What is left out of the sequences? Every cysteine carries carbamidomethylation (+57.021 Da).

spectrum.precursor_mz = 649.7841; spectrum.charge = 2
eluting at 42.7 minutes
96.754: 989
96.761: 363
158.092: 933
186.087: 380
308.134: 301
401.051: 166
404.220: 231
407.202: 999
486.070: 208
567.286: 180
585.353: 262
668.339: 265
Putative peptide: NADSDQTYASAR (0.90)
Mods: none
Formula: C51H79N17O23
Theoretical neutral mass: 1297.5535 Da
Mass error: +0.1 ppm
Matched intensity: 38%
Observed mass: 1297.554 Da
Assignments: a2+ (158.092); b2+ (186.087); y4+ (404.220); y5+ (567.286); y6+ (668.339)

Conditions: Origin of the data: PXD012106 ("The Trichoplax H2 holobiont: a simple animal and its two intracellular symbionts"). The specimen is from Trichoplax sp. H2. Experimental condition: material: whole animals. Enzyme: trypsin. Fragmentation was carried out by HCD, with Q Exactive as the instrument.